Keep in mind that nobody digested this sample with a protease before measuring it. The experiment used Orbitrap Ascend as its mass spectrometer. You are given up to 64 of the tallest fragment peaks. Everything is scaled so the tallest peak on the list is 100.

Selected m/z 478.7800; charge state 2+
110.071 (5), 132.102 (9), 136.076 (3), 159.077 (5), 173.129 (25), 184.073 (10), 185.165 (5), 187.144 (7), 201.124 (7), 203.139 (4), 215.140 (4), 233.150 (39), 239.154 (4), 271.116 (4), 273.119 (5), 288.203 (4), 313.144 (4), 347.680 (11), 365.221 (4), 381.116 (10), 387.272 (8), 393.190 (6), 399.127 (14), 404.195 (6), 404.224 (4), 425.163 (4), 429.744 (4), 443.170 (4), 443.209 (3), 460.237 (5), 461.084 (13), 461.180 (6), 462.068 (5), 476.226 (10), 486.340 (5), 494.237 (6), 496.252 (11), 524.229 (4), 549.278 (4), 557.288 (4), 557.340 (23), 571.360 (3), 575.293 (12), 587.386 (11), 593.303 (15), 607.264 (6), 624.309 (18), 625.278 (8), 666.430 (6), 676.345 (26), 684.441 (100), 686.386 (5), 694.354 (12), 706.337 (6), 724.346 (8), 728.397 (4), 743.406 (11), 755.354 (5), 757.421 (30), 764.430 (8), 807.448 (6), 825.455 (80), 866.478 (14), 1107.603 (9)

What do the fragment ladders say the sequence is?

The precursor is at m/z 478.7800, its charge is 2+, and its neutral mass is 955.545 Da.

y series, reading in from the C-terminus, initial value water plus a proton (19.018):
y1 132.102: +113.084 = L/I
y2 288.203: +156.101 = R
y3 387.272: +99.069 = V
y4 486.340: +99.068 = V
y5 587.386: +101.046 = T
y6 684.441: +97.055 = P
Going from the last y ion to the whole peptide (MH+): 272.11 = an unread stretch

b ions read from the N-terminal end; the starting point is a proton (1.007):
b2 159.077: +158.070 = possibly A + S, or G + T (order not shown)
b3 273.119: +114.042 = N
b? 825.455: +552.336 = an unread stretch
What remains between the final b ion and the whole peptide (MH+, less water)? 113.09 = L/I

The steps fix <gap 158.070>NPTVVRL, where a mass stands for residues that they leave open. Read L as L or I.

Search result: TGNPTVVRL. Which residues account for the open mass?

TG weighs 158.069, for the gap of 158.070.
Calculated mass 955.545 Da; observed 955.545 Da.

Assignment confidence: 99%
Fragment annotation:
  684.441 y6
  825.455 b8
  587.386 y5
  132.102 y1
  387.272 y3
  666.430 y6-H2O
  807.448 b8-H2O
  486.340 y4
  273.119 b3
  159.077 b2
  404.224 b8-H2O 2+
  288.203 y2